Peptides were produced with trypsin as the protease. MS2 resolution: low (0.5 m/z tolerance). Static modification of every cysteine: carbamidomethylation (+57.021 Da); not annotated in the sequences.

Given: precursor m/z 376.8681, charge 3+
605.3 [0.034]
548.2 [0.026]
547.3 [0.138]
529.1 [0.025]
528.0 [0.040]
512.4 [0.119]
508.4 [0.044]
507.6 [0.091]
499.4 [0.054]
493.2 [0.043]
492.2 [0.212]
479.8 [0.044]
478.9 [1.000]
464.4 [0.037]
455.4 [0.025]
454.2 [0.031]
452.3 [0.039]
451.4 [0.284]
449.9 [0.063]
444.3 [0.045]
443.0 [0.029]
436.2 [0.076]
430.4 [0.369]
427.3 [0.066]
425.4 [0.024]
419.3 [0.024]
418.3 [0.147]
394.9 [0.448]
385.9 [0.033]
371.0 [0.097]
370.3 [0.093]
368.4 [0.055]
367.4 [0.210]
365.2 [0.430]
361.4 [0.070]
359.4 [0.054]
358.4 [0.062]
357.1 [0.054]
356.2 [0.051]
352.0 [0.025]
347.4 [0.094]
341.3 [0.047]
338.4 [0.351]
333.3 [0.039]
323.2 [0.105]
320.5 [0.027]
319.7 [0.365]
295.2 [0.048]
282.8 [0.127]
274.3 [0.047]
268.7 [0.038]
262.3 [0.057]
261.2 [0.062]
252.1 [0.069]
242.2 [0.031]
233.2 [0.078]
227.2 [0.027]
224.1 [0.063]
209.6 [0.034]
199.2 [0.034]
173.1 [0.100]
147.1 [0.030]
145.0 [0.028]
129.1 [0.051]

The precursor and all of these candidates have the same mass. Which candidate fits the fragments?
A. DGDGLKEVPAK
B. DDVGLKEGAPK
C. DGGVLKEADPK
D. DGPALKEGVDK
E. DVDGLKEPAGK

D

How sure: firm, 99%
Fragment assignments:
y1	147.1
y4	418.3
y5	547.3
y6²⁺	338.4
y7²⁺	394.9
y8²⁺	430.4
y9²⁺	478.9
y9³⁺	319.7
y10²⁺	507.6
b2	173.1
b5	454.2
b10²⁺	492.2
b4-H2O	323.2
b6-H2O²⁺	282.8
b7-H2O²⁺	347.4
precursor-H2O³⁺	371.0
y4 13C	419.3
y5 13C	548.2